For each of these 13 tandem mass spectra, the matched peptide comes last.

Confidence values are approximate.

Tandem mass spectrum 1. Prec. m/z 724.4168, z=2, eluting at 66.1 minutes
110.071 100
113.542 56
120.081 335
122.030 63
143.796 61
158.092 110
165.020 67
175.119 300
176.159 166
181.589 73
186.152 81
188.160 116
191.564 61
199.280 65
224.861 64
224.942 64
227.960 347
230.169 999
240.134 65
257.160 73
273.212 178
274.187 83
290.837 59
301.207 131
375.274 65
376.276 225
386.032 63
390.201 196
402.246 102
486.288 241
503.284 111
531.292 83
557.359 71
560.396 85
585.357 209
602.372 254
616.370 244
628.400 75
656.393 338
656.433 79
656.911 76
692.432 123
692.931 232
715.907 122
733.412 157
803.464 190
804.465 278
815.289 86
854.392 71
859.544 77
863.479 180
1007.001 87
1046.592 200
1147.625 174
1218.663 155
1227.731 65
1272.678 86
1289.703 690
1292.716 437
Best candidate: (tmt)-AGQVAFLEQVR with an M+1 precursor
Assignment confidence: 0.99
Share of listed intensity explained: 41% | Backbone bonds with an ion: 9 of 10 | Precursor neutral mass: 1446.819 Da (M+1 peak)
Peaks accounted for:
y1: 175.12
y2: 274.19
y3: 402.25
y4: 531.29
b1: 301.21
b3: 486.29
b4: 585.36
b5: 656.39
b6: 803.46
y1-NH3: 158.09
y2-NH3: 257.16
a1: 273.21
a4: 557.36
a5: 628.40
int FLE: 390.20
F immonium: 120.08
intact tag: 230.17
b6 isotope: 804.47

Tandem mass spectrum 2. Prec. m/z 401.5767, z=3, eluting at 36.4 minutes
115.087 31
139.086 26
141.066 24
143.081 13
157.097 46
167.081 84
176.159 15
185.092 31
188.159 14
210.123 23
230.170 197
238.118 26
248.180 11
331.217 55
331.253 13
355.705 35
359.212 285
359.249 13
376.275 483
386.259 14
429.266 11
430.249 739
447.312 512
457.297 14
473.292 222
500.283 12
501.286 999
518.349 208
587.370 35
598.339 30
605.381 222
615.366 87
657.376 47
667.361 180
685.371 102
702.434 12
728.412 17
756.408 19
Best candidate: (tmt)-EAAPSAAK(tmt)
Assignment confidence: 0.99
Mass error: +0.9 ppm | Share of listed intensity explained: 93% | Backbone bonds with an ion: 7 of 7 | Organism: Drosophila melanogaster | Precursor neutral mass: 1201.708 Da
Peaks accounted for:
y1: 376.28
y2: 447.31
y3: 518.35
y4: 605.38
y5: 702.43
b1: 359.21
b2: 430.25
b3: 501.29
b4: 598.34
b5: 685.37
b6: 756.41
y1-NH3: 359.25
y4-H2O: 587.37
b5-H2O: 667.36
a1: 331.22
a3: 473.29
a5: 657.38
a6: 728.41
int AA-CO: 115.09
int AA: 143.08
int PS-CO: 157.10
int PS-H2O: 167.08
int PS: 185.09
intact tag: 230.17

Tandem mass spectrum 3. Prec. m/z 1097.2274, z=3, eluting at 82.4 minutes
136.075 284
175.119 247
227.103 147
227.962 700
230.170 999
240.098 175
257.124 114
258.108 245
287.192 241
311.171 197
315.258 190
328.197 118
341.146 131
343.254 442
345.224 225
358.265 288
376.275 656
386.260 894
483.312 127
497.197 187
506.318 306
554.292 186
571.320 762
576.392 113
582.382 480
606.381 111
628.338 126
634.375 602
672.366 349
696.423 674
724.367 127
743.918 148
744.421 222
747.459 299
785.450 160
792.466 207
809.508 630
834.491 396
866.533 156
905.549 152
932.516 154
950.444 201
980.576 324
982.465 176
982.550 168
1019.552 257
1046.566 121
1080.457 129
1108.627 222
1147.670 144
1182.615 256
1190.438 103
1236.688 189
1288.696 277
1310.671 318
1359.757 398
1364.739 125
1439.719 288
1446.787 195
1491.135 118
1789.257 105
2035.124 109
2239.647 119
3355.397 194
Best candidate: (tmt)-GVPVNIGNQQQEEQVEGAYSFITPEGLR with an M+1 precursor
Assignment confidence: 0.98
Share of listed intensity explained: 56% | Backbone bonds with an ion: 21 of 27 | Organism: Drosophila melanogaster | Precursor neutral mass: 3288.660 Da (M+1 peak)
Peaks accounted for:
y1: 175.12
y3: 345.22
y5: 571.32
y6: 672.37
y7: 785.45
y8: 932.52
y9: 1019.55
y10: 1182.62
y12: 1310.67
y13: 1439.72
b1: 287.19
b2: 386.26
b3: 483.31
b4: 582.38
b5: 696.42
b6: 809.51
b7: 866.53
b8: 980.58
b9: 1108.63
b10: 1236.69
b11: 1364.74
y3-NH3: 328.20
y5-NH3: 554.29
a2: 358.27
int PE: 227.10
int QE-H2O: 240.10
int QQ: 257.12
int QE: 258.11
int PVN: 311.17
Y immonium: 136.08
intact tag: 230.17

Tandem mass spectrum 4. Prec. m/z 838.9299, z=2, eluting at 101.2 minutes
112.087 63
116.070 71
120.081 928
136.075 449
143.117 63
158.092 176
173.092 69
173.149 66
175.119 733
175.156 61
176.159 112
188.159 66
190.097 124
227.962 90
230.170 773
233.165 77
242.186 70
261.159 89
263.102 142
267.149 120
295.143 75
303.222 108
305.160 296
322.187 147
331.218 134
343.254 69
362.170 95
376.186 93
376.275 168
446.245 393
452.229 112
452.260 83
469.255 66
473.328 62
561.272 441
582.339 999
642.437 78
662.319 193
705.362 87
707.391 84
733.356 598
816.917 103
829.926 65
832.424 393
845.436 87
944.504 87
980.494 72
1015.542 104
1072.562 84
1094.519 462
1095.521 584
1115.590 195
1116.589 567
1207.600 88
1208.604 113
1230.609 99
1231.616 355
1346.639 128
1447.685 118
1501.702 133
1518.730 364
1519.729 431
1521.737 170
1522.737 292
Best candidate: (tmt)-TDDTAVFDLFFR with an M+1 precursor
Assignment confidence: 0.99
Share of listed intensity explained: 71% | Backbone bonds with an ion: 10 of 11 | Organism: Drosophila melanogaster | Precursor neutral mass: 1675.845 Da (M+1 peak)
Peaks accounted for:
y1: 175.12
y2: 322.19
y3: 469.26
y4: 582.34
y9: 1115.59
y10: 1230.61
b1: 331.22
b2: 446.25
b3: 561.27
b4: 662.32
b5: 733.36
b6: 832.42
b8: 1094.52
b9: 1207.60
y1-NH3: 158.09
y2-NH3: 305.16
y3-NH3: 452.23
a1: 303.22
a5: 705.36
int TA: 173.09
int LF-CO: 233.17
int LF: 261.16
int FD: 263.10
int FF-CO: 267.15
int FF: 295.14
int VFD: 362.17
int FDL: 376.19
R-NH3 immonium: 112.09
F immonium: 120.08
intact tag: 230.17
b8 isotope: 1095.52
y9 isotope: 1116.59
b9 isotope: 1208.60
y10 isotope: 1231.62

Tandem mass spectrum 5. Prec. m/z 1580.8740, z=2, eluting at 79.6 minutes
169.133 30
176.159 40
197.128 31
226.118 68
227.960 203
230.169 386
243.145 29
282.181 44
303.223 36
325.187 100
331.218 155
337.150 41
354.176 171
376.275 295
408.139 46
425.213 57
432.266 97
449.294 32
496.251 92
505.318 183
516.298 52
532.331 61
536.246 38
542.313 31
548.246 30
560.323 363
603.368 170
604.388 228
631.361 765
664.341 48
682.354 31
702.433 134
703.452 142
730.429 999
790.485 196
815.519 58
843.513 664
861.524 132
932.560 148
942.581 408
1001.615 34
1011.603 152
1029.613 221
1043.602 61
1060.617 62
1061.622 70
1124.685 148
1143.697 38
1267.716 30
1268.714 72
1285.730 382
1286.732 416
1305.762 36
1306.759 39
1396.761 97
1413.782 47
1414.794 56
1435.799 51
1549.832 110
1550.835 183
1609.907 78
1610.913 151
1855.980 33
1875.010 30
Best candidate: (tmt)-TTQAVIVSIYEDPVQPQQAASVVEK(tmt) with an M+2 precursor
Assignment confidence: 0.99
Share of listed intensity explained: 92% | Backbone bonds with an ion: 20 of 24 | Organism: Drosophila melanogaster | Precursor neutral mass: 3159.733 Da (M+2 peak)
Peaks accounted for:
y1: 376.28
y2: 505.32
y3: 604.39
y4: 703.45
y5: 790.49
y6: 861.52
y7: 932.56
y8: 1060.62
y10: 1285.73
y11: 1413.78
y13: 1609.91
b1: 331.22
b2: 432.27
b3: 560.32
b4: 631.36
b5: 730.43
b6: 843.51
b7: 942.58
b8: 1029.61
b10: 1305.76
b12: 1549.83
y8-NH3: 1043.60
y10-H2O: 1267.72
y10-NH3: 1268.71
y11-NH3: 1396.76
b3-H2O: 542.31
b8-H2O: 1011.60
b9-H2O: 1124.69
a1: 303.22
a3: 532.33
a4: 603.37
a5: 702.43
a6: 815.52
a8: 1001.62
int PV-CO: 169.13
int PV: 197.13
int QP: 226.12
int PVQ: 325.19
int QPQ: 354.18
int YED: 408.14
int PQQA: 425.21
int PQQAA: 496.25
intact tag: 230.17
y8 isotope: 1061.62
y10 isotope: 1286.73
b10 isotope: 1306.76
y11 isotope: 1414.79
b12 isotope: 1550.84
y13 isotope: 1610.91

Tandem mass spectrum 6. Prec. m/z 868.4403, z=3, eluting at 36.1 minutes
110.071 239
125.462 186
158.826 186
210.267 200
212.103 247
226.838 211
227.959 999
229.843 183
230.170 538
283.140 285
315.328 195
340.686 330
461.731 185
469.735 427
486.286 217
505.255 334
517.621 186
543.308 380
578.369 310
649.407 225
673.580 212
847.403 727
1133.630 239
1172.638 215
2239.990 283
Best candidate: (tmt)-NAAGHGSNATDSSAPNATTATTK(tmt)
Assignment confidence: 0.90
Mass error: +0.1 ppm | Share of listed intensity explained: 46% | Backbone bonds with an ion: 8 of 22 | Organism: Drosophila melanogaster | Precursor neutral mass: 2602.299 Da | Cleavage: one end was not made by the enzyme
Peaks accounted for:
y3: 578.37
y4: 649.41
y9: 1133.63
b3: 486.29
b4: 543.31
b5++: 340.69
b8++: 469.74
b9++: 505.26
int APN: 283.14
H immonium: 110.07
intact tag: 230.17

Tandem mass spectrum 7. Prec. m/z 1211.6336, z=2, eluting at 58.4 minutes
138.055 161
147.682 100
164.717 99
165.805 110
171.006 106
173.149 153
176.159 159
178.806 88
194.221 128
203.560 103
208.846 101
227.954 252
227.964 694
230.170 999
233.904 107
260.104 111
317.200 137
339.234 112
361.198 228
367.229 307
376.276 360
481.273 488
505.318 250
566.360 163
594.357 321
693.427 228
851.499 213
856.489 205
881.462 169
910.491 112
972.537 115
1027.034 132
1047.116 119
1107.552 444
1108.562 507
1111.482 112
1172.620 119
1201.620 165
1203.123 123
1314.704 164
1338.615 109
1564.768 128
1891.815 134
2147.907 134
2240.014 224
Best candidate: (tmt)-HNIVYESQLPEGMTSEK(tmt) with an M+2 precursor
Assignment confidence: 0.95
Share of listed intensity explained: 51% | Backbone bonds with an ion: 9 of 16 | Precursor neutral mass: 2421.253 Da (M+2 peak)
Peaks accounted for:
y1: 376.28
y2: 505.32
y6: 881.46
y8: 1107.55
y12: 1564.77
b1: 367.23
b2: 481.27
b3: 594.36
b4: 693.43
b5: 856.49
a1: 339.23
a3: 566.36
parent-H2O++: 1201.62
intact tag: 230.17
y8 isotope: 1108.56

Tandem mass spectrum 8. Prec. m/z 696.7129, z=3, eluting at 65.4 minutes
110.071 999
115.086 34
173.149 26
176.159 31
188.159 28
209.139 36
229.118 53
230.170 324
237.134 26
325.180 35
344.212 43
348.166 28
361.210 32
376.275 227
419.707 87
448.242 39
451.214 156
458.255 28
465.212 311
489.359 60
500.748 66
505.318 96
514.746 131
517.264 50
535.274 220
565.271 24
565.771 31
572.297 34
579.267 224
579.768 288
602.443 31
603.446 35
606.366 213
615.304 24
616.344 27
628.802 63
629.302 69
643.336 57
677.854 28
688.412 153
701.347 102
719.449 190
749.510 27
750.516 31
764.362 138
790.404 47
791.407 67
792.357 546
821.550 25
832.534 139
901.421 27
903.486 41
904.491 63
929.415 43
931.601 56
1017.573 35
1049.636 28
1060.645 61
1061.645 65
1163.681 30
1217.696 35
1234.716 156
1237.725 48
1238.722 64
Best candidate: (tmt)-MSSPC(cam)HVEVILTEK(tmt)
Assignment confidence: 0.99
Mass error: +0.4 ppm | Share of listed intensity explained: 71% | Backbone bonds with an ion: 12 of 13 | Organism: Drosophila melanogaster | Precursor neutral mass: 2087.117 Da | Cleavage: one end was not made by the enzyme
Peaks accounted for:
y1: 376.28
y2: 505.32
y3: 606.37
y4: 719.45
y5: 832.53
y6: 931.60
y7: 1060.65
b1: 361.21
b2: 448.24
b3: 535.27
b5: 792.36
b6: 929.42
b6++: 465.21
b7++: 514.75
b8++: 579.27
b9++: 628.80
b3-H2O: 517.26
a5: 764.36
a6: 901.42
int HV-CO: 209.14
int VE: 229.12
int HV: 237.13
H immonium: 110.07
intact tag: 230.17
b8++ isotope: 579.77
b9++ isotope: 629.30
y7 isotope: 1061.65

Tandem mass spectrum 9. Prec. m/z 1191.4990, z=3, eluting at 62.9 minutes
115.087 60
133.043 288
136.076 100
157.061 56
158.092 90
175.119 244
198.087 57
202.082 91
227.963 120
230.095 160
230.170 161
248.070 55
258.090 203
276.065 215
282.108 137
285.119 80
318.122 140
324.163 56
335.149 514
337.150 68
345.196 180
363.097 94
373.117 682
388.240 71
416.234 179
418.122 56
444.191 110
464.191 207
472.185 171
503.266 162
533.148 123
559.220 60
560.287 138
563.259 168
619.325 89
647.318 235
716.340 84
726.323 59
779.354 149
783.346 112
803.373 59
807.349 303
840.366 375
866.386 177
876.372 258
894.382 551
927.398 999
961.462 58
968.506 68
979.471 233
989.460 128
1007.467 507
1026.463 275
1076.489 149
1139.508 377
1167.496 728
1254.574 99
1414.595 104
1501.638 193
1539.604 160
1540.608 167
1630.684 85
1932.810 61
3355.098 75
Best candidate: (tmt)-DASGSC(cam)SLC(cam)PC(cam)DVSNTESC(cam)DLVSGGYVEC(cam)R with an M+2 precursor
Assignment confidence: 0.99
Share of listed intensity explained: 90% | Backbone bonds with an ion: 24 of 29 | Organism: Drosophila melanogaster | Precursor neutral mass: 3571.475 Da (M+2 peak)
Peaks accounted for:
y1: 175.12
y2: 335.15
y3: 464.19
y4: 563.26
y5: 726.32
y6: 783.35
y7: 840.37
y8: 927.40
y9: 1026.46
y11: 1254.57
y12: 1414.60
y13: 1501.64
y14: 1630.68
y17: 1932.81
b1: 345.20
b2: 416.23
b3: 503.27
b4: 560.29
b5: 647.32
b6: 807.35
b7: 894.38
b8: 1007.47
b9: 1167.50
b12: 1539.60
y1-NH3: 158.09
y2-NH3: 318.12
b7-H2O: 876.37
b8-H2O: 989.46
a2: 388.24
a5: 619.33
a6: 779.35
a7: 866.39
a8: 979.47
a9: 1139.51
int SN: 202.08
int C(cam)P-CO: 230.10
int SC(cam): 248.07
int C(cam)P: 258.09
int C(cam)D: 276.07
int SC(cam)D: 363.10
int PC(cam)D: 373.12
int C(cam)PC(cam): 418.12
int PC(cam)DV: 472.19
int C(cam)PC(cam)D: 533.15
int PC(cam)DVS: 559.22
C(cam) immonium: 133.04
Y immonium: 136.08
intact tag: 230.17
b12 isotope: 1540.61

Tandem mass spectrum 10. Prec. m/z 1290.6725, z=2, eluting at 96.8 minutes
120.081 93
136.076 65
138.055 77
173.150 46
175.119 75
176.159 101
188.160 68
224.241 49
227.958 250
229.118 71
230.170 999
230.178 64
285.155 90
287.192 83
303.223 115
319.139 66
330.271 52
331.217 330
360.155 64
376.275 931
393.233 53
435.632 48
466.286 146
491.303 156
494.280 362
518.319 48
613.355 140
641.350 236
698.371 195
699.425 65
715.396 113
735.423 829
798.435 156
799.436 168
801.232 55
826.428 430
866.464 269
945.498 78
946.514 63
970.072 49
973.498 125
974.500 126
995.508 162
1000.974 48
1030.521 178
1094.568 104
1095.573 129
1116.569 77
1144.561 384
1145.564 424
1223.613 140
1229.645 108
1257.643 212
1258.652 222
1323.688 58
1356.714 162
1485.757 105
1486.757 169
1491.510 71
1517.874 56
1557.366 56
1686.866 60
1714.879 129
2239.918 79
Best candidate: (tmt)-TYFGQFGNIVEVEMPFDK(tmt) with an M+1 precursor
Assignment confidence: 0.99
Share of listed intensity explained: 82% | Backbone bonds with an ion: 16 of 17 | Organism: Drosophila melanogaster | Precursor neutral mass: 2579.330 Da (M+1 peak)
Peaks accounted for:
y1: 376.28
y2: 491.30
y4: 735.42
y5: 866.46
y6: 995.51
y7: 1094.57
y8: 1223.61
b1: 331.22
b2: 494.28
b3: 641.35
b4: 698.37
b5: 826.43
b6: 973.50
b7: 1030.52
b8: 1144.56
b9: 1257.64
b10: 1356.71
b11: 1485.76
a1: 303.22
a2: 466.29
a3: 613.36
a5: 798.44
a6: 945.50
a8: 1116.57
a9: 1229.65
int VE: 229.12
int GNI: 285.16
int FGN: 319.14
int VEM: 360.16
F immonium: 120.08
Y immonium: 136.08
intact tag: 230.17
a5 isotope: 799.44
b6 isotope: 974.50
y7 isotope: 1095.57
b8 isotope: 1145.56
b9 isotope: 1258.65
b11 isotope: 1486.76

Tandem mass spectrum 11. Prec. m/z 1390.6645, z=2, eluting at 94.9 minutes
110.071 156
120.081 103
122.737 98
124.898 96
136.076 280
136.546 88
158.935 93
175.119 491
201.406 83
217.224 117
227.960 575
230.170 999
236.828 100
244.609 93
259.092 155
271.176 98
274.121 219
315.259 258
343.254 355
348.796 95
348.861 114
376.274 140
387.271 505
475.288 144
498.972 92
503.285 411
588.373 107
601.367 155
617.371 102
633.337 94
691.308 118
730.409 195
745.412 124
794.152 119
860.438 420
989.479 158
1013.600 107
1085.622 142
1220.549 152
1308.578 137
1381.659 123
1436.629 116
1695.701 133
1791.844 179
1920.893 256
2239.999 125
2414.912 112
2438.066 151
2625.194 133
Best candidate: (tmt)-LC(cam)LEDEC(cam)ASEEEIIEEVDVIR with an M+1 precursor
Assignment confidence: 0.99
Share of listed intensity explained: 59% | Backbone bonds with an ion: 13 of 20 | Organism: Drosophila melanogaster | Precursor neutral mass: 2779.314 Da (M+1 peak)
Peaks accounted for:
y1: 175.12
y3: 387.27
y5: 601.37
y6: 730.41
y9: 1085.62
b1: 343.25
b2: 503.29
b4: 745.41
b5: 860.44
b6: 989.48
b8: 1220.55
b10: 1436.63
b14: 1920.89
y2-NH3: 271.18
a1: 315.26
a2: 475.29
a3: 588.37
parent-NH3++: 1381.66
int EE: 259.09
int C(cam)L: 274.12
intact tag: 230.17

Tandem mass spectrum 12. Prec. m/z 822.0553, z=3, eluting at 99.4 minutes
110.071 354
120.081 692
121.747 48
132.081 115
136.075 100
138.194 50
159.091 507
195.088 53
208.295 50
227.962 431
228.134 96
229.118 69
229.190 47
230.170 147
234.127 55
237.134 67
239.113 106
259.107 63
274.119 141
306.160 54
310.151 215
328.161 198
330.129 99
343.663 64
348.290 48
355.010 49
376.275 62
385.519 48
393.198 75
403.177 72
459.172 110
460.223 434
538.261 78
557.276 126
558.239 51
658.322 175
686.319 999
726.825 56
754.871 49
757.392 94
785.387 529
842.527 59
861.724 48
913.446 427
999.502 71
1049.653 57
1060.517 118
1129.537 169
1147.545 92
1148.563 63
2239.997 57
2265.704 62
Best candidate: (tmt)-DDPEVQFSWFVDDVEVHTA
Assignment confidence: 0.90
Mass error: +0.3 ppm | Share of listed intensity explained: 75% | Backbone bonds with an ion: 8 of 18 | Precursor neutral mass: 2463.144 Da | Cleavage: one end was not made by the enzyme
Peaks accounted for:
y3: 328.16
b2: 460.22
b3: 557.28
b4: 686.32
b5: 785.39
b6: 913.45
b7: 1060.52
b8: 1147.55
y3-H2O: 310.15
y5-H2O: 538.26
b8-H2O: 1129.54
a4: 658.32
a5: 757.39
int VQ: 228.13
int EV: 229.12
int VH: 237.13
int HT: 239.11
int SW: 274.12
int VDD: 330.13
int DDVE: 459.17
H immonium: 110.07
F immonium: 120.08
W immonium: 159.09
intact tag: 230.17

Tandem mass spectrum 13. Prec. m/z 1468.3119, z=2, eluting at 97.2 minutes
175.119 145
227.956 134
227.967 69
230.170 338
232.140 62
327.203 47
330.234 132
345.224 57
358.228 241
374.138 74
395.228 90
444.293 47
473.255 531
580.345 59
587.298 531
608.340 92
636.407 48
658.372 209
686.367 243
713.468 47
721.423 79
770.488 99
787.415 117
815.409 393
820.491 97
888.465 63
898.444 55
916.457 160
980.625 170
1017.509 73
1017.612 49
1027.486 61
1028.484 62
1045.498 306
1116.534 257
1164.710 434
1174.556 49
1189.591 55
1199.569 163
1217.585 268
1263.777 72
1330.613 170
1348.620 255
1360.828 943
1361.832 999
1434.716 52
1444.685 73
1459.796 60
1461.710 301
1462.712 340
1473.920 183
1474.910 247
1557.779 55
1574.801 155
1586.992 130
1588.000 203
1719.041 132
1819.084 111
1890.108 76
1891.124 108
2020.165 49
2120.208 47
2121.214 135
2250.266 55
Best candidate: (tmt)-QDNVETEATMLIPVPSPIGGVIVIGR with an M+1 precursor
Assignment confidence: 0.99
Share of listed intensity explained: 87% | Backbone bonds with an ion: 21 of 25 | Organism: Drosophila melanogaster | Precursor neutral mass: 2934.609 Da (M+1 peak)
Peaks accounted for:
y1: 175.12
y2: 232.14
y3: 345.22
y4: 444.29
y7: 713.47
y8: 770.49
y10: 980.63
y12: 1164.71
y13: 1263.78
y14: 1360.83
y15: 1473.92
y16: 1586.99
y18: 1819.08
y19: 1890.11
y21: 2120.21
b1: 358.23
b2: 473.26
b3: 587.30
b4: 686.37
b5: 815.41
b6: 916.46
b7: 1045.50
b8: 1116.53
b9: 1217.59
b10: 1348.62
b11: 1461.71
b12: 1574.80
b6-H2O: 898.44
b7-H2O: 1027.49
b9-H2O: 1199.57
b10-H2O: 1330.61
b11-NH3: 1444.69
a1: 330.23
a4: 658.37
a5: 787.42
a6: 888.47
a7: 1017.51
a9: 1189.59
int IGGV: 327.20
int PSPI: 395.23
intact tag: 230.17
b7-H2O isotope: 1028.48
y14 isotope: 1361.83
b11 isotope: 1462.71
y16 isotope: 1588.00
y19 isotope: 1891.12
y21 isotope: 2121.21

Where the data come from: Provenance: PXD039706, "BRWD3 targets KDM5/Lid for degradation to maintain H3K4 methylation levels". The sample comes from Drosophila melanogaster. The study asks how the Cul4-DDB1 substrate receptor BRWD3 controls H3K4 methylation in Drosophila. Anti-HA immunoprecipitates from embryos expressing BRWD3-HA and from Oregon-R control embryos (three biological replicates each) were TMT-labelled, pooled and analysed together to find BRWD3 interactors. Sample conditions: material: embryos; time: 18-24 h after egg laying; extract: anti-HA immunoprecipitation; mixed conditions: BRWD3-HA IP and Oregon-R control IP, 3 replicates each. Enzyme used for proteolysis: trypsin. The spectra come from Orbitrap Fusion, and fragmentation was by HCD.